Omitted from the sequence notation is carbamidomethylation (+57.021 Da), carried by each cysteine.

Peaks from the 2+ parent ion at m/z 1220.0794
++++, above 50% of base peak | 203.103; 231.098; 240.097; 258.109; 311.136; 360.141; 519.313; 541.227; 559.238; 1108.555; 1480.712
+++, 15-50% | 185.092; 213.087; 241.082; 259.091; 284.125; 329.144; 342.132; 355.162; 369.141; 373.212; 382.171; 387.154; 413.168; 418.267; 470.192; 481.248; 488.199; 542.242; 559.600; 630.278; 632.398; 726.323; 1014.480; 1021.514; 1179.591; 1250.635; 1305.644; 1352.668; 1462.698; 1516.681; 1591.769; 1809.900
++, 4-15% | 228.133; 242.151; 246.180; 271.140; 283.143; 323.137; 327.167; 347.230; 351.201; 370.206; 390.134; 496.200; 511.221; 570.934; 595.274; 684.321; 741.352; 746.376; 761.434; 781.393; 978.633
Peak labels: 203.103 = a2, 213.087 = b2-H2O, 231.098 = b2, 246.180 = y2, 311.136 = internal EQA-H2O, 329.144 = internal EQA, 342.132 = b3-H2O, 347.230 = y3, 360.141 = b3, 369.141 = internal EEQ-H2O, 373.212 = internal TATV, 387.154 = internal EEQ, 418.267 = y4, 470.192 = b4-H2O, 488.199 = b4, 519.313 = y5, 541.227 = b5-H2O, 559.238 = b5, 632.398 = y6
Sequence: TEEQASSVEQTAASMEQITATVK
Match confidence: 0.90
Competing matches: none close
Modified residues: none; Error: -1.6 ppm; Share of listed intensity explained: 42%

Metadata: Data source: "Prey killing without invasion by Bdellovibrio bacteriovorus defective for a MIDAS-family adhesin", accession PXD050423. Conditions of this sample: organism: Escherichia coli prey with Bdellovibrio bacteriovorus predator; strain: B. bacteriovorus HD100 Δbd0875 on E. coli S17-1; material: empty bdelloplasts enriched by Percoll gradient; genotype: predator deletion of bd0875 (MIDAS adhesin). Protease for the digest: trypsin. Instrument used: Q Exactive. Fragmentation used: HCD.